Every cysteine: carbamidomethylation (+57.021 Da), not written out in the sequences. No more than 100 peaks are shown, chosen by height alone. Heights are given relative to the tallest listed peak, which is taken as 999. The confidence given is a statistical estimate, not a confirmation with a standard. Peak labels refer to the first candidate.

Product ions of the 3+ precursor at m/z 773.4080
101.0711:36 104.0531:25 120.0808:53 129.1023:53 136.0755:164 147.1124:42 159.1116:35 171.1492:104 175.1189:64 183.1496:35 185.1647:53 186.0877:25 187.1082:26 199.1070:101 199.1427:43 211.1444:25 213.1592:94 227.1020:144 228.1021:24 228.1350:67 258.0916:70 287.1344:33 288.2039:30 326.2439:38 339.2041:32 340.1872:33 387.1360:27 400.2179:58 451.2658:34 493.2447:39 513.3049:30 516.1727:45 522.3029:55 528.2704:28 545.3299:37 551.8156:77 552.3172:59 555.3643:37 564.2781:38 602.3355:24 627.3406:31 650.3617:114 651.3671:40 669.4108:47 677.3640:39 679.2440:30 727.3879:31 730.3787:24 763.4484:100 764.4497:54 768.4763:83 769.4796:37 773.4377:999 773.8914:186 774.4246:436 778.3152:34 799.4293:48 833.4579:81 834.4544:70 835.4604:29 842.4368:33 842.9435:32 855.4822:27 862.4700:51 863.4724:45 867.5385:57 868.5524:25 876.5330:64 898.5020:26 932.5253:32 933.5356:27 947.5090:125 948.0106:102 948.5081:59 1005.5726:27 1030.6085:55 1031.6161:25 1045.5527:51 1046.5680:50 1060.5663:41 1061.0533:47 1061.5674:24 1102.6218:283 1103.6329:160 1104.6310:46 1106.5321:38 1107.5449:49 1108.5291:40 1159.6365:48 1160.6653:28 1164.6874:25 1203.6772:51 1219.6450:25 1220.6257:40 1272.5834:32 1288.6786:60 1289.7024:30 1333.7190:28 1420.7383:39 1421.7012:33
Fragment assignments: y1 175.1189, y2 288.2039, y3 451.2658, y4 522.3029, y5 650.3617, y6 763.4484, y7 876.5330, y8 1005.5726, y9 1102.6218, y9++ 551.8156, y10 1203.6772, y10++ 602.3355, y12 1420.7383, b2 228.1350, b4 400.2179, b5 513.3049, b8 799.4293, b9 898.5020, internal NTA 287.1344, internal PEL 340.1872, immonium Q 101.0711, immonium Y 136.0755, y9++ isotope 552.3172, y5 isotope 651.3671, y6 isotope 764.4497, y9 isotope 1103.6329, y9 2nd isotope 1104.6310
Call: INTALTGQVGCTPELIQAYIR
Assignment confidence: very high
Close rivals: none found
Precursor mass error: -3.4 ppm
Explained intensity: 27%
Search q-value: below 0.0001
Order not shown by the fragments: I1-N2, T3-A4, T6-Q8, G10-C11
Apparently also in the isolation window: SVVYKEEEGSYLVGVLAGMASK, charge 3, m/z 772.73; its peaks: y1 147.1124, b2 187.1082, y5 493.2447, y6 564.2781, y7 677.3640, y9 833.4579, y10 932.5253

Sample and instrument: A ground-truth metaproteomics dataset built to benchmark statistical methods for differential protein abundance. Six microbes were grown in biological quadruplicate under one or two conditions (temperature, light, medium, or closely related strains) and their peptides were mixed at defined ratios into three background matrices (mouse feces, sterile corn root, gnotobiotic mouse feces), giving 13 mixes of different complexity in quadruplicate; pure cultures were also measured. Proteins were proteolysed with trypsin. Peptides were fragmented with HCD and the spectra were recorded on Orbitrap Exploris 480.